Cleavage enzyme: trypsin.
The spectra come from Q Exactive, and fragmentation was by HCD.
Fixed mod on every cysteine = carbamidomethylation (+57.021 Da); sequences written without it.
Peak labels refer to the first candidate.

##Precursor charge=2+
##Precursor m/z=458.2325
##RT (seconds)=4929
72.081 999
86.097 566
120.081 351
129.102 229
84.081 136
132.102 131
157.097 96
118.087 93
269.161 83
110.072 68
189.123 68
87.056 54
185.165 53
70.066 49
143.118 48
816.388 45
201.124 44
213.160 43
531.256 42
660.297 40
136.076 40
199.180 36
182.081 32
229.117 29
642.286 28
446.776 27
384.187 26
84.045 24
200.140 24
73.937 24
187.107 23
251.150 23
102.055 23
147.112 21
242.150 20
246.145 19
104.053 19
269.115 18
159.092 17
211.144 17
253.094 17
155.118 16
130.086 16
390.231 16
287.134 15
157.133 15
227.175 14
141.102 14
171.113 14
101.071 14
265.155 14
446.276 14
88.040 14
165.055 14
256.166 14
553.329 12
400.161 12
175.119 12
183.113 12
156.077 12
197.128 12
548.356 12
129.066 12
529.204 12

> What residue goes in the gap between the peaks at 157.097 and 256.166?
The residue matching the gap of 99.069 is valine (V), residue mass 99.068.

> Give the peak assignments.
[(132.102, "y1 +L"), (269.161, "y2 +H"), (384.187, "y3 +D"), (531.256, "y4 +F"), (660.297, "y5 +E"), (816.388, "y7 +GV"), (157.097, "b2 +VG"), (256.166, "b3 +V"), (251.150, "y2-H2O"), (642.286, "y5-H2O"), (129.102, "a2"), (201.124, "internal VE-CO"), (229.117, "internal VE"), (253.094, "internal DH"), (400.161, "internal FDH"), (529.204, "internal EFDH"), (72.081, "imm V"), (84.045, "imm E-H2O"), (86.097, "imm L/I"), (88.040, "imm D"), (102.055, "imm E"), (110.072, "imm H"), (120.081, "imm F")]

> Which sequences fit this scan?
VGVEFDHL (prob. 99%)